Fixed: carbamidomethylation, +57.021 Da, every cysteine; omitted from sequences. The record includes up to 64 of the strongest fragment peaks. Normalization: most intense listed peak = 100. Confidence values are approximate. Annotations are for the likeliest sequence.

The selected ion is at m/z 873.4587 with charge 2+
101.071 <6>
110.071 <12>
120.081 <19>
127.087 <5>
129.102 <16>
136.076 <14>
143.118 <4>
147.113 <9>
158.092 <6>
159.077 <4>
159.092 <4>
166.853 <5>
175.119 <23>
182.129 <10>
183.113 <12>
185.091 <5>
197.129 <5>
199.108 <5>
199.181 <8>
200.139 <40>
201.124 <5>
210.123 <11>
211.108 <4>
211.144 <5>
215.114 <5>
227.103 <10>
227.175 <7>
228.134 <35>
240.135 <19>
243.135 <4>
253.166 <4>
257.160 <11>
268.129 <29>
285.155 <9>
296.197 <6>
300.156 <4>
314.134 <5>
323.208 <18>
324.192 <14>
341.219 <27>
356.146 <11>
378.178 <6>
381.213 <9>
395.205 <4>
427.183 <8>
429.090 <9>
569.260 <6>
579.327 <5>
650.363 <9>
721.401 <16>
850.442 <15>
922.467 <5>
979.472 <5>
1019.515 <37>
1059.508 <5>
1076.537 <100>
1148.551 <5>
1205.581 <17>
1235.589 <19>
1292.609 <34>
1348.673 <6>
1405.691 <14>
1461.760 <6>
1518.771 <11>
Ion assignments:
y3 395.205
y5 579.327
y6 650.363
y7 721.401
y8 850.442
y10 1076.537
y11 1205.581
y12 1292.609
y13 1405.691
y14 1518.771
b2 228.134
b3 341.219
y2-NH3 215.114
y3-NH3 378.178
y10-NH3 1059.508
b2-H2O 210.123
b2-NH3 211.108
b3-H2O 323.208
b3-NH3 324.192
a1 101.071
a2 200.139
internal-LS-H2O 183.113
internal-EP-CO 199.108
internal-LL-CO 199.181
internal-LS 201.124
internal-EP 227.103
internal-LL 227.175
internal-SEP 314.134
internal-EPE 356.146
internal-PEEA 427.183
internal-PEEAAA 569.260
immonium Y 136.076
What it could be:
1. QVLLSEPEEAAALYRG [confident, 99%]
PTMs: none | Calculated mass: 1744.8996 Da | Precursor error: +1.9 ppm | Taxon: Homo sapiens | Measured neutral mass: 1744.903 Da | Residues the ladder does not order: Q1-V2, P7-E8, A12-L13, Y14-G16

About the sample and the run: The sample originates from Homo sapiens. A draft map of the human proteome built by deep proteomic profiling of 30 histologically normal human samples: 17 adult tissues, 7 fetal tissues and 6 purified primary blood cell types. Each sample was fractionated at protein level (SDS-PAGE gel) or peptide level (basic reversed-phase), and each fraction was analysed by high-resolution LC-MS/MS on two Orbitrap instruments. Precursor fragmentation: HCD.